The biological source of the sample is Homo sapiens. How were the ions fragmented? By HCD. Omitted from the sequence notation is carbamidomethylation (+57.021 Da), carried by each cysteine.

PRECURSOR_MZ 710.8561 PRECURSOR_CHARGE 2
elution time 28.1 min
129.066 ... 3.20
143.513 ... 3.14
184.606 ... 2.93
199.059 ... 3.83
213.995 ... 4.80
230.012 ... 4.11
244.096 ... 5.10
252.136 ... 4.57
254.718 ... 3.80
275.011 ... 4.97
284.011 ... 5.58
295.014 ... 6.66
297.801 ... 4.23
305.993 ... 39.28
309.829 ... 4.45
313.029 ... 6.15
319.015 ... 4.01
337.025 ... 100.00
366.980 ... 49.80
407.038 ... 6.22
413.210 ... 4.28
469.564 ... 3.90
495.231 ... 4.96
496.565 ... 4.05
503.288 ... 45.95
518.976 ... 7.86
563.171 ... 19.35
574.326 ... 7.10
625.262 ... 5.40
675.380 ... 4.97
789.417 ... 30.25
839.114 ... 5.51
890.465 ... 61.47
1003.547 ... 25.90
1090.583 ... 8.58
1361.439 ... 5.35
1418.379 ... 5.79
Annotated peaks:
mz,ion
503.288,y5
574.326,y6 +A
675.380,y7 +T
789.417,y8 +N
890.465,y9 +T
1003.547,y10 +L
1090.583,y11 +S
129.066,b2 +AG
244.096,b3 +D
Proposed peptide: AGDSSLTNTAPTASK
Reliability: almost certain, 99%
Modified residues: none
Elemental formula: C57H97N17O25
Cleavages seen: 9 of 14
Source protein: Rho GTPase-activating protein 17 (ARHGAP17, Q68EM7)
Precursor neutral mass: 1419.698 Da
Order not fixed by the main ion series: A1-G2, P11-K15